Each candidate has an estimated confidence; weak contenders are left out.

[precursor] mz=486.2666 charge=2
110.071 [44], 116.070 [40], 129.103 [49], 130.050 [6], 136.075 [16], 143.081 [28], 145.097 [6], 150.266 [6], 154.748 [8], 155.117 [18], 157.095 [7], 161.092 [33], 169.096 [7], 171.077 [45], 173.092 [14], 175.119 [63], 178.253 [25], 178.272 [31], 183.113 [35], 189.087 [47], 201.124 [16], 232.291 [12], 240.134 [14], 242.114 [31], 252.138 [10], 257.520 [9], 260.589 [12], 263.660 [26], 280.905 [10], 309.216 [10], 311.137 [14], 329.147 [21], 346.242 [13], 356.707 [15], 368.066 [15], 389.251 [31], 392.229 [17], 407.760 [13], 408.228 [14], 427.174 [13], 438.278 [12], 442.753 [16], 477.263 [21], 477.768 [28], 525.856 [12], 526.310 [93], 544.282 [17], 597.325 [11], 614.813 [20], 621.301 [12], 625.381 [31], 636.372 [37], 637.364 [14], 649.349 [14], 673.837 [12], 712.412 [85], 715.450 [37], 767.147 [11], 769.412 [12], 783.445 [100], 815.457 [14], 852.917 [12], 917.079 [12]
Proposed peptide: STASVHTLR, 0.99
PTMs: none
Formula: C40H70N14O14
Monoisotopic mass: 970.5196 Da
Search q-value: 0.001
Protein: Carbohydrate-responsive element-binding protein (MLXIPL, Q9NP71)
Position in protein: 787-795
Precursor neutral mass: 970.519 Da
Fragment ions: {"783.445": "y7", "526.310": "y4", "712.412": "y6", "175.119": "y1", "189.087": "b2", "171.077": "b2-H2O", "110.071": "Imm-H", "161.092": "a2", "242.114": "b3-H2O", "625.381": "y5", "389.251": "y3", "263.660": "y4++", "477.263": "precursor-H2O++", "329.147": "b4-H2O", "392.229": "y7++", "442.753": "y8++", "356.707": "y6++", "173.092": "internal TA", "145.097": "internal TA-CO"}

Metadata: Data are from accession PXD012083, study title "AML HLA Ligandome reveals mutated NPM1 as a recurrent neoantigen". Sample from Homo sapiens. The study profiles HLA class I and class II (HLA-DR) ligandomes of primary acute myeloid leukemia tumor samples and two AML cell lines to look for endogenous neoantigens from recurrent shared mutations such as NPM1. Thirteen patient PBMC samples were each measured three times with complementary acquisition methods on an Orbitrap Elite, and the cell lines were measured on a Fusion Lumos. Cell lysis, HLA class I capture with W6/32 or HLA-DR capture with L243 on Protein A Sepharose, acetic acid elution, MWCO filtration, C18 StageTip desalting; nanoLC-MS/MS on in-house C18 columns, Orbitrap Elite (patients) or Fusion Lumos (cell lines). The sample: clinical group: acute myeloid leukemia; extract: HLA-bound peptides (immunoprecipitation). No protease was used to prepare these peptides. The spectra were recorded with HCD fragmentation.